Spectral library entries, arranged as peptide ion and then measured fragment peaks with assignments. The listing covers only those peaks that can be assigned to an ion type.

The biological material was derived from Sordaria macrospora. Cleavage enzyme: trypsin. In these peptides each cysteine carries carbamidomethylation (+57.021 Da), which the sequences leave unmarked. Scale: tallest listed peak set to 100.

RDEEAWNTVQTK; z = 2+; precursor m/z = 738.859
102.055 Th, 4 = immonium E
129.102 Th, 57 = y1-H2O
130.086 Th, 26 = y1-NH3
147.113 Th, 43 = y1
159.093 Th, 5 = immonium W
183.111 Th, 4 = int. TV-H2O
198.086 Th, 4 = int. NT-H2O
201.124 Th, 4 = int. TV
212.103 Th, 6 = int. QT-H2O
216.099 Th, 3 = int. NT
228.135 Th, 4 = int. VQ
230.115 Th, 6 = int. QT
230.149 Th, 16 = y2-H2O
245.079 Th, 4 = int. DE
248.160 Th, 73 = y2
272.135 Th, 4 = b2
358.208 Th, 34 = y3-H2O
359.192 Th, 50 = y3-NH3
376.218 Th, 28 = y3
401.176 Th, 6 = b3
475.289 Th, 12 = y4
492.714 Th, 22 = b8-H2O++
501.718 Th, 13 = b8++
530.222 Th, 9 = b4
542.250 Th, 9 = b9-H2O++
576.339 Th, 5 = y5
601.260 Th, 28 = b5
690.381 Th, 15 = y6
730.339 Th, 5 = p-NH3++
759.344 Th, 6 = a6
787.339 Th, 47 = b6
901.372 Th, 40 = b7
974.430 Th, 18 = a8
984.425 Th, 29 = b8-H2O
1002.429 Th, 57 = b8
1073.495 Th, 54 = a9
1101.497 Th, 100 = b9
1229.564 Th, 78 = b10
1302.613 Th, 7 = y11-H2O
Certainty: very strong

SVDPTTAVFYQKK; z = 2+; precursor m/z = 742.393
129.102 Th, 13 = y1-H2O
130.086 Th, 4 = y1-NH3
147.113 Th, 10 = y1
159.113 Th, 100 = a2
171.113 Th, 10 = int. AV
181.096 Th, 8 = int. PT-H2O
185.092 Th, 9 = int. DP-CO
187.108 Th, 55 = b2
199.107 Th, 15 = int. PT
213.086 Th, 4 = int. DP
257.162 Th, 3 = int. QK
264.133 Th, 5 = int. YQ-CO
275.207 Th, 14 = y2
282.145 Th, 13 = int. PTT-H2O
292.130 Th, 4 = int. YQ
296.125 Th, 8 = int. DPT-H2O
300.154 Th, 3 = int. PTT
302.134 Th, 29 = b3
314.133 Th, 8 = int. DPT
371.191 Th, 13 = int. PTTA
385.253 Th, 3 = y3-H2O
386.238 Th, 4 = y3-NH3
403.265 Th, 8 = y3
439.198 Th, 3 = int. FYQ
470.261 Th, 8 = int. PTTAV
483.777 Th, 3 = y8-H2O++
492.781 Th, 3 = y8++
543.298 Th, 3 = y9++
566.328 Th, 29 = y4
582.821 Th, 2 = y10-H2O++
591.829 Th, 57 = y10++
617.328 Th, 7 = int. PTTAVF
649.344 Th, 20 = y11++
654.303 Th, 4 = b7-H2O
672.316 Th, 4 = b7
713.398 Th, 53 = y5
812.464 Th, 50 = y6
883.496 Th, 52 = y7
984.547 Th, 58 = y8
1085.596 Th, 49 = y9
1164.631 Th, 3 = y10-H2O
1182.651 Th, 78 = y10
1297.672 Th, 43 = y11
Certainty: very strong

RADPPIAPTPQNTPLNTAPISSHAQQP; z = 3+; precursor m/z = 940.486
211.144 Th, 5 = int. PI
216.098 Th, 8 = int. NT
226.119 Th, 20 = y2-H2O
227.102 Th, 8 = y2-NH3
325.189 Th, 9 = int. PLN
340.162 Th, 12 = int. PQN
343.173 Th, 100 = b3
423.198 Th, 5 = b4-NH3
441.210 Th, 16 = int. TPQN
497.272 Th, 6 = int. PLNTA
522.267 Th, 5 = int. PISSH
577.333 Th, 4 = int. PPIAPT
580.283 Th, 6 = y5
593.303 Th, 10 = int. PISSHA
650.362 Th, 40 = b6
721.397 Th, 94 = b7
754.351 Th, 9 = y7
849.419 Th, 52 = y8-H2O
891.498 Th, 12 = a9
901.482 Th, 7 = b9-H2O
902.462 Th, 5 = y17++
919.498 Th, 60 = b9
919.968 Th, 5 = b18-NH3++
947.453 Th, 7 = y9-NH3
964.485 Th, 77 = y9
1035.521 Th, 23 = y10
1136.564 Th, 21 = y11
1144.611 Th, 13 = b11
1233.595 Th, 5 = y12-NH3
1250.603 Th, 13 = y12
1258.652 Th, 17 = b12
1331.700 Th, 13 = a13
1341.679 Th, 8 = b13-H2O
1345.687 Th, 27 = y13-H2O
1359.700 Th, 64 = b13
1443.732 Th, 8 = y14-NH3
1460.745 Th, 57 = y14
1767.894 Th, 11 = b17-NH3
1855.952 Th, 12 = b18
1900.944 Th, 12 = y18
Certainty: very strong

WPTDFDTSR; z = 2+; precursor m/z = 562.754
120.081 Th, 14 = immonium F
158.092 Th, 3 = y1-NH3
159.091 Th, 80 = immonium W
171.113 Th, 10 = int. PT-CO
175.119 Th, 9 = y1
199.108 Th, 8 = int. PT
217.081 Th, 3 = int. TD
256.144 Th, 10 = a2
262.150 Th, 5 = y2
284.139 Th, 7 = b2
314.134 Th, 4 = int. PTD
363.198 Th, 34 = y3
385.188 Th, 4 = b3
469.714 Th, 35 = y8++
478.226 Th, 23 = y4
554.240 Th, 3 = p-NH3++
625.292 Th, 48 = y5
740.321 Th, 67 = y6
823.359 Th, 6 = y7-H2O
841.367 Th, 56 = y7
920.410 Th, 9 = y8-H2O
938.422 Th, 100 = y8
Certainty: very strong

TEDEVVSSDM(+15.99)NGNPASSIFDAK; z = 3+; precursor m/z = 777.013
169.097 Th, 4 = int. PA
201.123 Th, 2 = y2-NH3
203.103 Th, 12 = a2
213.088 Th, 1 = b2-H2O
218.150 Th, 12 = y2
229.118 Th, 2 = int. EV
231.098 Th, 12 = b2
245.076 Th, 12 = int. ED
256.129 Th, 3 = int. PAS
262.086 Th, 2 = int. M(+15.99)N
263.070 Th, 2 = int. DM(+15.99)
290.098 Th, 2 = int. SSD
328.113 Th, 3 = b3-H2O
333.176 Th, 7 = y3
344.145 Th, 13 = int. DEV
346.124 Th, 13 = b3
374.120 Th, 3 = int. EDE
433.149 Th, 2 = int. M(+15.99)NGN
447.172 Th, 2 = a4
457.156 Th, 5 = b4-H2O
473.186 Th, 2 = int. EDEV
475.166 Th, 15 = b4
480.245 Th, 15 = y4
546.242 Th, 5 = a5
556.226 Th, 9 = b5-H2O
574.237 Th, 13 = b5
593.327 Th, 5 = y5
645.308 Th, 2 = a6
655.297 Th, 4 = b6-H2O
673.305 Th, 6 = b6
680.360 Th, 10 = y6
767.394 Th, 26 = y7
838.433 Th, 13 = y8
917.480 Th, 3 = y9-H2O
918.464 Th, 2 = y9-NH3
935.484 Th, 100 = y9
1049.535 Th, 4 = y10
1106.552 Th, 4 = y11
1220.582 Th, 4 = y12
Certainty: very strong